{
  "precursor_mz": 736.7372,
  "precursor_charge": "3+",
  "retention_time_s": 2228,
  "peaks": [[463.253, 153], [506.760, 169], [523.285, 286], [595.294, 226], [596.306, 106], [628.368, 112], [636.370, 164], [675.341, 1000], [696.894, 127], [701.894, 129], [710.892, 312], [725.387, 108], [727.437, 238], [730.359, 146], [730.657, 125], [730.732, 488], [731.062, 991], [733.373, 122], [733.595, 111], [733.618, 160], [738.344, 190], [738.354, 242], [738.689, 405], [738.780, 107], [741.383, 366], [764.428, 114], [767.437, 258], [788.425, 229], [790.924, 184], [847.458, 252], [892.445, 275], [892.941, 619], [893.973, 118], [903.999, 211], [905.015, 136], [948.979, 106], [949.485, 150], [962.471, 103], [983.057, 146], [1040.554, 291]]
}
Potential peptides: {"KDGTILVLEVQSHIGENTVR": "50%", "KDGTLLVLEVQSHIGENTVR": "50%"}
Peak identities (top candidate):
y(6)	675.341
y(7) +I	788.425
y(8)²⁺ +H	463.253
y(9)²⁺ +S	506.760
y(13)²⁺	741.383
y(14)²⁺ +V	790.924
y(15)²⁺ +L	847.458
y(16)²⁺ +I	903.999
y(18)²⁺ +GT	983.057
y(19)²⁺ +D	1040.554
b(6)	628.368
b(7) +V	727.437
b(13)²⁺	710.892
b(14)²⁺ +I	767.437
b(13)-H2O²⁺	701.894
p-H2O³⁺	730.732
p-NH3³⁺	731.062

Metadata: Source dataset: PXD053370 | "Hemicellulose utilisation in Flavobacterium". The sample material stems from Flavobacterium sp. F52. Sample details: material: whole cells; medium: minimal A medium with glucose. Digestion enzyme: trypsin. Acquisition instrument: Orbitrap Fusion.